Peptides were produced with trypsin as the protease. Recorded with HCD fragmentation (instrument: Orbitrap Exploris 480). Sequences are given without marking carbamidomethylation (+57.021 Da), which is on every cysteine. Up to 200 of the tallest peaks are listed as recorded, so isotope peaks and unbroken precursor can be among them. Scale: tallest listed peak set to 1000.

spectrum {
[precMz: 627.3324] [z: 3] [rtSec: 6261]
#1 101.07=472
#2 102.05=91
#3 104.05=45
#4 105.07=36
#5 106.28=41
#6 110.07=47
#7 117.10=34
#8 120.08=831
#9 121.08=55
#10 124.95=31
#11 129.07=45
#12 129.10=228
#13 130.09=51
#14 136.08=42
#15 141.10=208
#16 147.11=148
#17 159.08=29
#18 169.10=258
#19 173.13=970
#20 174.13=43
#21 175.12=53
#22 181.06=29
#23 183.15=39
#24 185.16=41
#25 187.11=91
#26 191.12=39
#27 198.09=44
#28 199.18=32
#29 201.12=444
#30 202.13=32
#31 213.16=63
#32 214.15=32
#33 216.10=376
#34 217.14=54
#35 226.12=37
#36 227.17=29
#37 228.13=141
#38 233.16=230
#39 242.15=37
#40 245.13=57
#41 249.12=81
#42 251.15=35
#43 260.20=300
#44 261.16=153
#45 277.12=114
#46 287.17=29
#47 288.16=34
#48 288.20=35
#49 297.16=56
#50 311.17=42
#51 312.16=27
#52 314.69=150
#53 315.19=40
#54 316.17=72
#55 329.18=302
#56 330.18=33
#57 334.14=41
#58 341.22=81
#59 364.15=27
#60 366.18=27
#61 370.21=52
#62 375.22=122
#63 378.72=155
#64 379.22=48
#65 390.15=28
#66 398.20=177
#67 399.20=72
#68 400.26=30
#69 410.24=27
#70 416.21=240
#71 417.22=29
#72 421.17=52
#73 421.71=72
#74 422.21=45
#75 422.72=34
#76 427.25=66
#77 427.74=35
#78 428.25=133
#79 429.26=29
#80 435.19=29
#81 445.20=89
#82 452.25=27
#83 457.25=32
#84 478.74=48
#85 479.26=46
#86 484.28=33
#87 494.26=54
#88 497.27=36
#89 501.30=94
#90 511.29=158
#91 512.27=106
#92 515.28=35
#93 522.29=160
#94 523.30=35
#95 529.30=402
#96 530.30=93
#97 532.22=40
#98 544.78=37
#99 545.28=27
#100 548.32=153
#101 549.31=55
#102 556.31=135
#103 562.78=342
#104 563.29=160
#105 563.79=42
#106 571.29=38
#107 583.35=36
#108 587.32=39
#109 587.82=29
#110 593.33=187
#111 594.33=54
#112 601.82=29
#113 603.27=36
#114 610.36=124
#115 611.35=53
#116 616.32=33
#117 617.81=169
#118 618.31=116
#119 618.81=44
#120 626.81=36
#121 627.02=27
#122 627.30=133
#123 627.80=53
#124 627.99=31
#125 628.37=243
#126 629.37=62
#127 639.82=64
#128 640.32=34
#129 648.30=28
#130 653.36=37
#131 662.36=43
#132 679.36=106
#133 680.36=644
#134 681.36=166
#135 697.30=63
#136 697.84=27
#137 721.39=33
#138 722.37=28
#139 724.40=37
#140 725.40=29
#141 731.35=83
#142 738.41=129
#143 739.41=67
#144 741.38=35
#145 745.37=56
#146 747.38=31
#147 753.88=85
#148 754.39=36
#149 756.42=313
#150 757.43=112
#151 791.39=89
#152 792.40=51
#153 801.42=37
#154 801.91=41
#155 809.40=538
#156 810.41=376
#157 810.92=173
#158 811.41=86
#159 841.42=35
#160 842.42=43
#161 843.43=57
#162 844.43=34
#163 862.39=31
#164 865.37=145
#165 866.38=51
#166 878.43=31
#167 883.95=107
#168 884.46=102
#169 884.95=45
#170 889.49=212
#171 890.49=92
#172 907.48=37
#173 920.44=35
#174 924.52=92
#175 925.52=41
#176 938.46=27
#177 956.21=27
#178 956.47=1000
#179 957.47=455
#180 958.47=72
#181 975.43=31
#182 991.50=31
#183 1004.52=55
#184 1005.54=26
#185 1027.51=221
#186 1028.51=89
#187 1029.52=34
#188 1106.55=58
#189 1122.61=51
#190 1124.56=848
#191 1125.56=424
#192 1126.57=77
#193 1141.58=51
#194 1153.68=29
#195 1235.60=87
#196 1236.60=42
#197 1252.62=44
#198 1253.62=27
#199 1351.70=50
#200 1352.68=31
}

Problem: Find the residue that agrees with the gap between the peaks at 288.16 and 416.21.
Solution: gap=128.05; residue=glutamine (Q); residue mass=128.06

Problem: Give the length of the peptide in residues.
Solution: Residues: 17.

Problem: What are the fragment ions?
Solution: 956.47: y8 | 173.13: a2 | 1124.56: y10 | 120.08: Imm-F | 680.36: y6 | 809.40: y7 | 101.07: Imm-Q | 957.47: y8 isotope | 201.12: b2 | 1125.56: y10 isotope | 529.30: b5 | 810.41: y7 isotope | 216.10: internal-SQ | 562.78: y10 2+ | 756.42: b7 | 329.18: internal-LSQ | 260.20: y2 | 169.10: internal-PA | 416.21: b4 | 129.10: y1-H2O | 1027.51: y9 | 141.10: internal-PA-CO | 593.33: y5 | 398.20: b4-H2O | 617.81: y11-H2O 2+ | 681.36: y6 isotope | 522.29: y4 | 563.29: y10 2+ isotope | 511.29: b5-H2O | 147.11: y1 | 228.13: internal-VQ | 428.25: internal-SQIV | 738.41: b7-H2O | 610.36: b6-H2O | 375.22: y3 | 618.31: y11-H2O 2+ isotope | 277.12: internal-FE | 757.43: b7 isotope | 512.27: b5-NH3 | 501.30: a5 | 530.30: b5 isotope | 924.52: b9 | 102.05: Imm-E | 1028.51: y9 isotope | 791.39: y7-H2O | 1235.60: y11-NH3 | 249.12: internal-FE-CO | 341.22: internal-QIV | 1126.57: y10 2nd isotope | 316.17: internal-PAF | 958.47: y8 2nd isotope | 399.20: b4-H2O isotope | 739.41: b7-H2O isotope | 213.16: internal-IV | 1106.55: y10-H2O | 297.16: internal-QPA | 121.08: Imm-F isotope | 594.33: y5 isotope | 421.17: internal-SAFD | 792.40: y7-H2O isotope | 130.09: y1-NH3 | 478.74: y8 2+ | 198.09: internal-SQ-H2O | 1252.62: y11 | 618.81: y11-H2O 2+ 2nd isotope | 174.13: a2 isotope | 1236.60: y11-NH3 isotope | 563.79: y10 2+ 2nd isotope | 311.17: internal-LSQ-H2O | 334.14: internal-AFD | 185.16: internal-IV-CO | 242.15: internal-QI | 226.12: internal-QP | 603.27: internal-PAFESA | 523.30: y4 isotope | 288.16: b3 | 330.18: internal-LSQ isotope | 202.13: b2 isotope | 214.15: internal-QI-CO | 435.19: internal-AFES | 159.08: internal-SA | 429.26: internal-SQIV isotope | 1253.62: y11 isotope | 938.46: y8-H2O | 364.15: internal-FES

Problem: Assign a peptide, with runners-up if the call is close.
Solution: SLSQIVQPAFESAFDLK (confidence 0.98)

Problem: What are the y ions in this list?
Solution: y1, y2, y3, y4, y5, y6, y7, y8, y9, y10 and y11.

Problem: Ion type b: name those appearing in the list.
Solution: b2, b3, b4, b5, b7 and b9.

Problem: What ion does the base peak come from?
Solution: The annotation at m/z 956.47 is y8, which stands for the last 8 residues (FESAFDLK), charge 1+.